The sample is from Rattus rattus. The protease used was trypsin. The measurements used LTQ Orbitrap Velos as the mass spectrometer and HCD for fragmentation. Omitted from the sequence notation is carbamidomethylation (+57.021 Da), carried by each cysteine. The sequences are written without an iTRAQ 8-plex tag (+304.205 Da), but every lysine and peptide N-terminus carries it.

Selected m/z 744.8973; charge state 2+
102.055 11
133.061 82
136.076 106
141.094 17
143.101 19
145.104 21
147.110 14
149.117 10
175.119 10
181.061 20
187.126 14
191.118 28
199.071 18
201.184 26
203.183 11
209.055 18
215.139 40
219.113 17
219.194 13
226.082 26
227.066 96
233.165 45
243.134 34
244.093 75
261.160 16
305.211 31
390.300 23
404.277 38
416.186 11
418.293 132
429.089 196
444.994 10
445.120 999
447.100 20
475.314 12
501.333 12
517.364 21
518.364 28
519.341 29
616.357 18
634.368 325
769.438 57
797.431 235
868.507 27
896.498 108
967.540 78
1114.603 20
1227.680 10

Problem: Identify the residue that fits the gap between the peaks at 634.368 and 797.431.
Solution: The residue matching the gap of 163.063 is tyrosine (Y), residue mass 163.063.

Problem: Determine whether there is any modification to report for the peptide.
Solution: None to report.

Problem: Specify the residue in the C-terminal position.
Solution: N, that is, asparagine.

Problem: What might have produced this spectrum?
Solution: LTDYVAFLEN (high)

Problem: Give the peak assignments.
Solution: 102.06 is Imm-E; 133.06 is y1; 136.08 is Imm-Y; 244.09 is y2-H2O; 305.21 is tag ion; 390.30 is a1; 418.29 is b1; 501.33 is b2-H2O; 519.34 is b2; 616.36 is b3-H2O; 634.37 is b3; 769.44 is a4; 797.43 is b4; 868.51 is a5; 896.50 is b5; 967.54 is b6; 1114.60 is b7; 1227.68 is b8

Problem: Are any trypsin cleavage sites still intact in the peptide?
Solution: Missed sites: 0.

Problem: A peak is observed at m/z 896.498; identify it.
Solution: That's b5 at m/z 896.498, in other words the first 5 residues (LTDYV), charge 1+.